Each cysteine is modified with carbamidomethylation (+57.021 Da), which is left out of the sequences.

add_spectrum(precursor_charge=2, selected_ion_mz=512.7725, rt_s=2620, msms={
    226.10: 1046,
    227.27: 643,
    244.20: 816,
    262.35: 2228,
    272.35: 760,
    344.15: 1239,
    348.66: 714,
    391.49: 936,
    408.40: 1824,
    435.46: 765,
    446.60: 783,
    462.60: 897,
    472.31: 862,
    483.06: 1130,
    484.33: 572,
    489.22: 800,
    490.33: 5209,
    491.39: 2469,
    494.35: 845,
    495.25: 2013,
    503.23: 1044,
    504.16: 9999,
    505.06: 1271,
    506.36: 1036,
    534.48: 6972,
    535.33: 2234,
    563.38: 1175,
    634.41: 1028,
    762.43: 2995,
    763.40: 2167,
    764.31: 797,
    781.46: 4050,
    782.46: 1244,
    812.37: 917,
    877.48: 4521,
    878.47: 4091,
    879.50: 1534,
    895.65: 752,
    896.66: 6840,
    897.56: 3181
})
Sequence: KDFATSIDK
Confidence: almost certain, 99%
Mods: none | Molecular formula: C45H73N11O16 | Intensity explained: 39% | Cleavages seen: 4 of 8 | Taxon: Myxococcus xanthus | Observed mass: 1023.530 Da | Order not shown by the fragments: A4-I7, D8-K9
Annotated peaks: precursor-H2O++ (504.16), y8 (896.66), y7 (781.46), y8 M+1 (897.56), y2 (262.35), y7 M+1 (782.46), y5 or b5 (563.38), b2-H2O (226.10), y6 (634.41), y7++ (391.49), b2 (244.20)

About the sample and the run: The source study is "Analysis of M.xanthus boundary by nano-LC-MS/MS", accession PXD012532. Material from Myxococcus xanthus DK 1622 was analysed. Proteomics of Myxococcus xanthus colony boundaries formed between wild-type DK1622 and the incompatible immunity mutant ΔMXAN_0049 on agar plates. Cells from the boundary zone are compared with cells from non-boundary interaction zones (DK1622 against DK1622 and ΔMXAN_0049 against ΔMXAN_0049), with three biological replicates each. Recorded for this sample: strain: DK1622; material: colony cells from interaction zone; medium: CTT agar (1.5%); pairing: wild type with wild type (non-boundary); genotype: wild type. The protease used was trypsin. Recorded with CID fragmentation (instrument: LTQ Orbitrap Velos). Low-resolution MS/MS; allow 0.5 m/z on fragment masses.